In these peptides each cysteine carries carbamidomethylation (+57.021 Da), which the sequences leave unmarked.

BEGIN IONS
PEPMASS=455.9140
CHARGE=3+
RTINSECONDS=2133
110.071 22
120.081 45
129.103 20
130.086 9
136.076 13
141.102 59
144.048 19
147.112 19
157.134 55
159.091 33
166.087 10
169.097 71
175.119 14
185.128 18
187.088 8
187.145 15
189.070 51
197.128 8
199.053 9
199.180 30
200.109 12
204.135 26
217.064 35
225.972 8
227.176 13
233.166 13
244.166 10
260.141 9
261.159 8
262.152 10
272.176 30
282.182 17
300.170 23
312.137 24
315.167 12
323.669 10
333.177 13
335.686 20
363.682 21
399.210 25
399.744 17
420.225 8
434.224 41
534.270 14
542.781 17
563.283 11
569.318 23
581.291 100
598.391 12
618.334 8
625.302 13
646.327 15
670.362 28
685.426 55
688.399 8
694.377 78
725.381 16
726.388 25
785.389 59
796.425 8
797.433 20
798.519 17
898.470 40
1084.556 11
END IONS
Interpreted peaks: y1+ = 175.119, y2+ = 262.152, y3+ = 399.210, y3++ = 200.109, y5+ = 569.318, y6+ = 670.362, y6++ = 335.686, y7+ = 785.389, y8+ = 898.470, y9+ = 1084.556, y9++ = 542.781, b2+ = 169.097, b3+ = 282.182, y9-NH3++ = 534.270, a2+ = 141.102, immonium H = 110.071, immonium W = 159.091
Sequence: PAIWIDTGIHSR
Certainty: high, 99%
Mods: none
Intensity explained: 31%
Stretches of unproven order: P1-A2, G8-I9

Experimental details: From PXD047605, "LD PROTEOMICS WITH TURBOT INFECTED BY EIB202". Sample: Scophthalmus maximus. The sample: material: liver lipid droplets; time: 48 hours post-injection; treatment: PBS injection (control). Proteins were proteolysed with trypsin. Precursors were fragmented using HCD; instrument: Q Exactive HF.